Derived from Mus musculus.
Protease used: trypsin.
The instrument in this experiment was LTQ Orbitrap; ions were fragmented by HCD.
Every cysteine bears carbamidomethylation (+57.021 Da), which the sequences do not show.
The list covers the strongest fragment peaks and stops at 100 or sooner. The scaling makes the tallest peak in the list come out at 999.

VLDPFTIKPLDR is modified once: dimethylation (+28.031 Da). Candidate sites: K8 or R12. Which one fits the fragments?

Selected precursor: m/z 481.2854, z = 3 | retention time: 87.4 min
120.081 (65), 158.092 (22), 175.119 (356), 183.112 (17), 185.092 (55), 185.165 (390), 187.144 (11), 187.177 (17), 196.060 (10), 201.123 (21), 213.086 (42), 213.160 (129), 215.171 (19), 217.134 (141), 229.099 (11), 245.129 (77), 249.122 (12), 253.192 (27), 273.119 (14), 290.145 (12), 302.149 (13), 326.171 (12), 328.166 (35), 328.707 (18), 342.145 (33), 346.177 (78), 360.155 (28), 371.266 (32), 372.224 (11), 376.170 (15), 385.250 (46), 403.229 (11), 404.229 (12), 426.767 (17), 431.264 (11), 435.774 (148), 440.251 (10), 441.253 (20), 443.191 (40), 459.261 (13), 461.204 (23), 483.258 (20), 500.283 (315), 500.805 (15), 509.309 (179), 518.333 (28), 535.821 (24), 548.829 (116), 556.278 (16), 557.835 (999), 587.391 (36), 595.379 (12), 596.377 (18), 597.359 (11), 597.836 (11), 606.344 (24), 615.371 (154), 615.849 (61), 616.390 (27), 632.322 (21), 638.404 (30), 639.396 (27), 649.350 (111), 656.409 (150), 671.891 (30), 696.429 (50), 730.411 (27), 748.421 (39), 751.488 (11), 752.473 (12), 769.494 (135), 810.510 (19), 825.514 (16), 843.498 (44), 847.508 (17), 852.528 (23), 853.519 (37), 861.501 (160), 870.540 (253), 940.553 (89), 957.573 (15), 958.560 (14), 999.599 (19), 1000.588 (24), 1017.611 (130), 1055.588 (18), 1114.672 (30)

The residue carrying it is K8: VLDPFTIK[+28.0313]PLDR. The modification must be on K8, not on R12, to fit y1 at 175.119, y2 at 290.145 and y4 at 500.283.

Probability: 0.90
Explained peaks: 120.081 -> immonium F, 158.092 -> y1-17, 175.119 -> y1, 185.092 -> internal DP-28, 185.165 -> a2, 213.086 -> internal DP, 213.160 -> b2, 217.134 -> internal PF-28, 245.129 -> internal PF, 249.122 -> internal FT, 273.119 -> y2-17, 290.145 -> y2, 326.171 -> internal LDP, 328.166 -> internal PFT-18, 328.707 -> y5^2, 346.177 -> internal PFT, 360.155 -> internal DPF, 371.266 -> internal TIK[+28.0313], 372.224 -> y9^3, 385.250 -> y6^2, 403.229 -> y3, 426.767 -> y7-18^2, 435.774 -> y7^2, 459.261 -> internal PFTI, 461.204 -> internal DPFT, 483.258 -> y4-17, 500.283 -> y4, 509.309 -> y8^2, 518.333 -> internal FTIK[+28.0313], 548.829 -> y9-18^2, 557.835 -> y9^2, 606.344 -> y10-18^2, 638.404 -> y5-18, 656.409 -> y5, 671.891 -> y11^2, 751.488 -> y6-18, 752.473 -> y6-17, 769.494 -> y6, 852.528 -> y7-18, 853.519 -> y7-17, 870.540 -> y7, 999.599 -> y8-18, 1000.588 -> y8-17, 1017.611 -> y8, 1114.672 -> y9